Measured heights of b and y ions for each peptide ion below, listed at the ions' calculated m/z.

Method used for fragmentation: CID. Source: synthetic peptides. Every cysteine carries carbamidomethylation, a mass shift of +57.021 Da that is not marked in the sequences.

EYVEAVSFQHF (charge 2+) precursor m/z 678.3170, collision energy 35
293.113	67	b2
303.145	60	y2
333.156	1	y5++
382.690	7	y6++
392.182	51	b3
418.208	6	y7++
431.204	47	y3
482.730	9	y8++
521.224	52	b4
532.264	77	y9++
578.272	308	y4
592.261	125	b5
595.777	150	b10++
665.304	999	y5
691.330	171	b6
764.373	360	y6
778.362	97	b7
835.410	251	y7
925.430	29	b8
964.452	254	y8
1053.489	23	b9
1063.521	121	y9
1190.548	9	b10
1226.584	1	y10

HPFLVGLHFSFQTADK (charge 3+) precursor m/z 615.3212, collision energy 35
235.119	136	b2
248.139	1	b4++
262.140	27	y2
281.645	1	y5++
297.674	3	b5++
326.184	2	b6++
333.177	17	y3
355.179	4	y6++
382.726	14	b7++
398.695	4	y7++
434.225	40	y4
451.256	123	b8++
472.230	26	y8++
495.271	6	b4
524.790	41	b9++
540.759	120	y9++
562.283	33	y5
568.306	40	b10++
594.340	27	b5
597.301	50	y10++
625.812	44	y11++
641.840	14	b11++
651.361	21	b6
675.346	43	y12++
709.352	103	y6
731.888	214	y13++
756.393	14	b13++
764.445	137	b7
791.912	21	b14++
796.384	402	y7
849.425	125	b15++
853.949	999	y15++
901.504	17	b8
943.452	440	y8
1048.573	3	b9
1080.511	46	y9
1135.605	1	b10
1193.595	4	y10
1250.616	17	y11
1282.673	1	b11
1349.685	7	y12
1462.769	1	y13
1609.837	1	y14

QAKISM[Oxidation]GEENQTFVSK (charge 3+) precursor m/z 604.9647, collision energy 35
200.103	25	b2
221.145	6	b4++
234.145	412	y2
240.644	40	y4++
291.168	8	y5++
328.198	16	b3
333.213	287	y3
338.178	29	b6++
355.198	37	y6++
366.689	55	b7++
412.219	143	y7++
431.210	275	b8++
441.282	61	b4
476.740	133	y8++
480.282	430	y4
495.732	303	b9++
528.314	81	b5
541.262	222	y9++
552.753	276	b10++
569.772	357	y10++
581.329	999	y5
616.782	120	b11++
643.290	48	y11++
667.306	202	b12++
675.349	82	b6
686.806	112	y12++
709.388	421	y6
732.371	259	b7
740.840	316	b13++
743.348	119	y13++
790.375	759	b14++
807.396	320	y14++
823.431	510	y7
833.891	273	b15++
842.914	69	y15++
861.413	118	b8
952.473	531	y8
990.456	67	b9
1081.516	23	y9
1104.499	21	b10
1138.537	70	y10
1232.558	2	b11
1285.573	4	y11

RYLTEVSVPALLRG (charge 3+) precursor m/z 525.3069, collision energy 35
173.116	2	y3++
229.658	1	y4++
232.140	16	y2
265.176	3	y5++
313.703	533	y6++
320.172	1	b2
332.177	2	b5++
345.224	38	y3
363.237	32	y7++
381.711	37	b6++
406.753	9	y8++
425.227	66	b7++
433.256	15	b3
456.287	28	y9++
458.309	49	y4
474.761	301	b8++
520.809	1	y10++
529.346	15	y5
534.303	2	b4
558.806	19	b10++
571.332	4	y11++
615.348	63	b11++
626.398	999	y6
663.346	40	b5
671.890	49	b12++
709.406	2	y13++
725.467	13	y7
762.414	24	b6
812.499	17	y8
849.446	50	b7
911.567	1	y9
948.515	179	b8
1116.605	1	b10

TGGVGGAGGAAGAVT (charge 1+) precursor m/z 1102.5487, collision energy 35
429.209	2	b6
500.246	1	b7
546.288	9	y7
557.268	6	b8
603.310	42	y8
614.289	6	b9
674.347	18	y9
685.326	59	b10
731.368	22	y10
756.363	106	b11
788.390	128	y11
813.385	30	b12
884.422	289	b13
887.458	17	y12
944.480	78	y13
983.490	999	b14
1001.501	13	y14

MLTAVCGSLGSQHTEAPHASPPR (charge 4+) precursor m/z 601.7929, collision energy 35
175.119	89	y1
222.122	5	y6+++
228.632	17	y4++
245.132	792	b2
254.473	112	y7+++
264.150	10	y5++
272.172	74	y2
332.680	145	y6++
346.180	370	b3
369.224	116	y3
381.206	91	y7++
400.535	158	y11+++
416.725	340	y8++
417.217	408	b4
443.222	39	y12+++
456.257	177	y4
472.232	999	y13+++
481.246	58	y9++
516.285	730	b5
527.294	283	y5
528.934	186	y15+++
531.770	20	y10++
600.299	2	y11++
626.626	111	b18+++
630.295	12	y18+++
650.305	11	b19+++
671.816	29	b13++
676.316	260	b6
679.316	24	b20+++
686.997	8	y20+++
707.845	168	y13++
711.667	9	b21+++
720.680	219	y21+++
722.340	334	b14++
733.337	66	b7
736.355	513	y14++
744.018	10	b22+++
761.405	119	y7
786.861	105	b15++
792.898	63	y15++
820.369	31	b8
822.379	8	b16++
832.442	23	y8
836.414	69	y16++
864.924	289	y17++
933.453	50	b9
944.940	314	y18++
961.485	20	y9
974.954	14	b19++
990.475	109	b10
994.474	105	y19++
1029.992	17	y20++
1062.533	8	y10
1077.507	7	b11
1080.516	1	y21++
1199.592	5	y11

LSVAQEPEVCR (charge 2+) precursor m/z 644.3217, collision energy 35
201.123	9	b2
300.192	27	b3
330.660	5	y5++
335.150	107	y2
371.229	85	b4
395.182	1	y6++
434.218	54	y3
459.211	41	y7++
494.729	53	y8++
499.287	109	b5
544.264	248	y9++
563.261	13	y4
587.780	48	y10++
628.330	273	b6
660.313	999	y5
725.383	8	b7
789.356	487	y6
854.425	25	b8
917.415	391	y7
953.494	65	b9
988.452	314	y8
1087.520	35	y9
1113.525	32	b10
1174.552	9	y10

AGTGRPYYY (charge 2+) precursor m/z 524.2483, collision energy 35
182.081	478	y1
222.122	3	b5++
230.114	37	b3
287.135	9	b4
345.145	370	y2
352.180	21	b7++
381.184	7	y5++
433.711	970	b8++
443.236	421	b5
460.219	251	y7++
488.730	112	y8++
508.208	23	y3
540.289	2	b6
605.261	406	y4
703.352	319	b7
761.362	14	y5
818.383	149	y6
866.416	999	b8
919.431	42	y7
976.452	17	y8

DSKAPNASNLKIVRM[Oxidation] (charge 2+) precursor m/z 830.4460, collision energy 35
322.154	27	y2
331.161	36	b3
386.185	4	b8++
402.198	203	b4
421.223	71	y3
443.207	13	b9++
488.784	12	y8++
499.251	52	b5
524.303	5	y9++
534.307	84	y4
581.324	11	y10++
613.294	20	b6
629.850	279	y11++
662.402	66	y5
665.369	309	y12++
684.331	32	b7
729.417	212	y13++
747.923	304	b14++
771.363	21	b8
772.932	999	y14++
775.486	55	y6
885.406	19	b9
889.529	33	y7
976.561	67	y8
998.490	25	b10
1047.598	36	y9
1126.585	54	b11
1161.641	30	y10
1239.669	27	b12
1258.694	559	y11
1329.731	91	y12
1338.738	38	b13
1457.826	3	y13
1494.839	1	b14

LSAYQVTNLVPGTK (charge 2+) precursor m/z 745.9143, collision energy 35
248.160	11	y2
272.160	3	b3
305.182	21	y3
364.719	1	y7++
402.235	999	y4
415.243	3	y8++
435.224	13	b4
501.303	117	y5
528.806	5	y10++
563.282	24	b5
610.338	18	y11++
614.387	33	y6
645.856	16	y12++
662.351	58	b6
689.372	4	y13++
728.430	68	y7
763.398	12	b7
829.478	183	y8
877.441	25	b8
928.546	122	y9
990.525	112	b9
1056.605	87	y10
1089.594	848	b10
1186.647	12	b11
1219.668	20	y11
1243.668	3	b12
1290.705	9	y12
1344.716	17	b13
1377.737	1	y13